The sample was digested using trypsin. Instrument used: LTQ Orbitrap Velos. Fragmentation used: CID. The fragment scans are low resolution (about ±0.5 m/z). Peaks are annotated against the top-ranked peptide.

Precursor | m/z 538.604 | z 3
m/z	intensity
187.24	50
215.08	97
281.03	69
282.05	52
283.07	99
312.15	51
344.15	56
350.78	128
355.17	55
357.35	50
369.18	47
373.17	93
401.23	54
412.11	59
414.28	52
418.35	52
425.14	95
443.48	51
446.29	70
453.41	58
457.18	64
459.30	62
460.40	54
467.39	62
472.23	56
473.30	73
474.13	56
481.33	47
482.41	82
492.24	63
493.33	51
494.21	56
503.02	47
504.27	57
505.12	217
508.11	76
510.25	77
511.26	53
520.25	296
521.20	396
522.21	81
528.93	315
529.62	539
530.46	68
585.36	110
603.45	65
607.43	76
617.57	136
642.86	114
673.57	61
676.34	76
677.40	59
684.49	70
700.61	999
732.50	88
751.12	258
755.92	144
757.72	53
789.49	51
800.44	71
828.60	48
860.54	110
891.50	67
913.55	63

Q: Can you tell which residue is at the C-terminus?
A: Residue: arginine (R).

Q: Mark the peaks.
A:
y3: 369.18
y4: 482.41
y11++: 607.43
y13++: 700.61
y14++: 751.12
b2: 215.08
b4: 401.23
a2: 187.24
a4: 373.17
y12++ or b13-H2O++: 642.86

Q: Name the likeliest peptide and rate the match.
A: LTDAQAQEFGALGHR [99%]

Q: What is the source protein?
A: 3-hydroxybutyryl-CoA dehydratase (crt, Q1D5U2), residues 72 to 86.

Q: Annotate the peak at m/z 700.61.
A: mz=700.61; ion=y13++; description=the last 13 residues (DAQAQEFGALGHR), charge 2+